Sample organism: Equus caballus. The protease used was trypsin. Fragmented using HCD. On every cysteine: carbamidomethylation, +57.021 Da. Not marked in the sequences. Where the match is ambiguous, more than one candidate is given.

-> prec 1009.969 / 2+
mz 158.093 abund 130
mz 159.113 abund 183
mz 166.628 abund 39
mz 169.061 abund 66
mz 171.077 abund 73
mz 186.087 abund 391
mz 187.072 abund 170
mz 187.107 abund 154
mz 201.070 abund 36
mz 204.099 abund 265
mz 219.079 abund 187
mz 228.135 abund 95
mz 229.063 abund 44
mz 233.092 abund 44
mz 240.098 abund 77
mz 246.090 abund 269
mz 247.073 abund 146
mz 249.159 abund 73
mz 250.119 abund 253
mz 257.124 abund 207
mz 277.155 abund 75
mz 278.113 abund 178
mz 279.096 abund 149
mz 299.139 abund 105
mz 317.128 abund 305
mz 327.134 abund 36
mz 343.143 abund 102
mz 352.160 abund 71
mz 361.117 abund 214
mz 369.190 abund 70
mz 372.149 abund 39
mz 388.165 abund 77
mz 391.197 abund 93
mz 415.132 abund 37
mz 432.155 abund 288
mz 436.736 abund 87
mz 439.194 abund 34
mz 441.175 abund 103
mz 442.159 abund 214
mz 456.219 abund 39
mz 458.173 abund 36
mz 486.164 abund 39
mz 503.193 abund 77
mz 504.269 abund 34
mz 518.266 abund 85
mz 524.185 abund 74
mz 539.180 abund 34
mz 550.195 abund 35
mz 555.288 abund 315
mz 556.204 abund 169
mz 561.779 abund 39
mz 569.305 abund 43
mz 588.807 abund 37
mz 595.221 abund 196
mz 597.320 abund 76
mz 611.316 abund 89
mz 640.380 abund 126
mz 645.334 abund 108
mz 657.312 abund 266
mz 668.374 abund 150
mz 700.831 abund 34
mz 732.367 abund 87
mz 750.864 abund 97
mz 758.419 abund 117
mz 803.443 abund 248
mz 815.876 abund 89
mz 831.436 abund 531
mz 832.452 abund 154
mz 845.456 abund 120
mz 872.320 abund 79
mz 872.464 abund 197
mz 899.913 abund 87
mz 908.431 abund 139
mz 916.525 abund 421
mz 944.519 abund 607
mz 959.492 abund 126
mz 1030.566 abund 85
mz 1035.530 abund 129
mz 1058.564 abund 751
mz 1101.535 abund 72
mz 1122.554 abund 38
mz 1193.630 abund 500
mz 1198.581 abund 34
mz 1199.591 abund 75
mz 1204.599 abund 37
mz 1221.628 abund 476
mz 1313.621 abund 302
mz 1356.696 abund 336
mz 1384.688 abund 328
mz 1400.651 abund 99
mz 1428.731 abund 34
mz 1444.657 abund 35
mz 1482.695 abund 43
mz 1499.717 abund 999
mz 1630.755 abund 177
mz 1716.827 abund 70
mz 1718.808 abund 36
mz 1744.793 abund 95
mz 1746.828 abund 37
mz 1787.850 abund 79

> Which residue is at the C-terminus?
Asparagine, N.

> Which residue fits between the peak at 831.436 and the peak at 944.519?
Gap 113.083: leucine or isoleucine (L/I), residue mass 113.084.

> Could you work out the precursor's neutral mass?
The m/z less the proton mass (1.00728), all multiplied by 2, is 2017.923 Da.

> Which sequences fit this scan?
1) VSPDRIYINYYDMNAAN (99%)

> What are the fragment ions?
204.10 y2 | 187.11 b2 | 555.29 b5 | 668.37 b6 | 831.44 b7 | 944.52 b8 | 1058.56 b9 | 1221.63 b10 | 611.32 b10^2 | 1384.69 b11 | 1499.72 b12 | 1630.76 b13 | 815.88 b13^2 | 1744.79 b14 | 186.09 y2-H2O | 187.07 y2-NH3 | 257.12 y3-H2O | 372.15 y4-NH3 | 503.19 y5-NH3 | 1204.60 b10-NH3 | 1482.70 b12-NH3 | 899.91 b15-NH3^2 | 159.11 a2 | 640.38 a6 | 803.44 a7 | 916.53 a8 | 1030.57 a9 | 1193.63 a10 | 1356.70 a11 | 317.13 internal MNA | 361.12 internal DMN | 369.19 internal PDR | 388.17 internal MNAA | 391.20 internal YIN | 432.16 internal DMNA | 441.18 internal NYY | 442.16 internal YYD | 456.22 internal SPDR | 556.20 internal NYYD | 645.33 internal PDRIY | 758.42 internal PDRIYI